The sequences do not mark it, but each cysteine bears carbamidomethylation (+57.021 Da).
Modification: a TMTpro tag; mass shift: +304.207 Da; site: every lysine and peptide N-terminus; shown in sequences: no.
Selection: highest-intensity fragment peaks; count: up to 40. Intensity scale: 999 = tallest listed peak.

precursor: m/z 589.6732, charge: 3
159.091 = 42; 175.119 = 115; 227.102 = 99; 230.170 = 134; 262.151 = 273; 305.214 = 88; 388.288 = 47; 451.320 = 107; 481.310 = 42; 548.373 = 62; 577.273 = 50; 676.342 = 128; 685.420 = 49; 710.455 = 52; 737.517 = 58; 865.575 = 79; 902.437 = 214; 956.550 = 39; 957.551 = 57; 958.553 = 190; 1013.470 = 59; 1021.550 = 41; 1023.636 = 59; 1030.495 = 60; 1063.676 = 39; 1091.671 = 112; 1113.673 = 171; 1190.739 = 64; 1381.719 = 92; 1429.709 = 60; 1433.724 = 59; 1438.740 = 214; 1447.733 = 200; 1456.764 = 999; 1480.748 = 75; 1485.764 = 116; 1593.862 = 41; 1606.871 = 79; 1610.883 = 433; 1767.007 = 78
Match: KQPEVWESR
Est. probability: 99%
Modified residues: only the fixed ones
Theoretical neutral mass: 1765.9972 Da
Intensity explained: 29%
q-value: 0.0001
Observed mass: 1765.998 Da
Marked peaks:
262.151: y2
902.437: y7
676.342: y5
175.119: y1
1091.671: b4
305.214: cleaved tag
865.575: b2
1767.007: precursor
1190.739: b5
1030.495: y8
1013.470: y8-NH3
737.517: b1
577.273: y4
159.091: imm W
1063.676: a4

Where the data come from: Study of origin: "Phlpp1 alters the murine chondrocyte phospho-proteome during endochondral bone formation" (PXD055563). The sample was sourced from Mus musculus. The digestion used trypsin. The instrument used was Orbitrap Fusion Lumos.